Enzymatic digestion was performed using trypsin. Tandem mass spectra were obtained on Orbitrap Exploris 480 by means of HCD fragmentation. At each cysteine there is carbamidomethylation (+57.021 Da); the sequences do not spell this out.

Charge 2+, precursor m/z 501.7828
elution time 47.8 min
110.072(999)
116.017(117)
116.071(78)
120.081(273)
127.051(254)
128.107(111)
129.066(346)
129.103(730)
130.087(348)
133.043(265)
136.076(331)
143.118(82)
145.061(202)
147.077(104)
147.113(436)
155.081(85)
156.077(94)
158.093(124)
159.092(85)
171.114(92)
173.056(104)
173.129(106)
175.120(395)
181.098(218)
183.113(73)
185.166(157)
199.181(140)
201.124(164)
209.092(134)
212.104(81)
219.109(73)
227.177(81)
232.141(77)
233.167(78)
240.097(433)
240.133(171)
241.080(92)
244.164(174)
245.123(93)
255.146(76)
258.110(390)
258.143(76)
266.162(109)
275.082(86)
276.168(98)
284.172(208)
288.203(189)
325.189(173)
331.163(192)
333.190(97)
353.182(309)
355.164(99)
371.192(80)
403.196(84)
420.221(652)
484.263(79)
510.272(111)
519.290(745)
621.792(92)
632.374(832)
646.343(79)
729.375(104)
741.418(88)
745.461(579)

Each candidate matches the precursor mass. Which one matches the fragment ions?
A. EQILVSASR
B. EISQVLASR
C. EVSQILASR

(A)
b and y ion matches: 9 for A, 3 for B and 3 for C.

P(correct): 99%
Ions assigned: 158.093 [y1-NH3] | 175.120 [y1] | 240.097 [b2-H2O] | 241.080 [b2-NH3] | 245.123 [y2-NH3] | 258.110 [b2] | 333.190 [y3] | 353.182 [b3-H2O] | 371.192 [b3] | 403.196 [y4-NH3] | 420.221 [y4] | 519.290 [y5] | 632.374 [y6] | 741.418 [b7] | 745.461 [y7]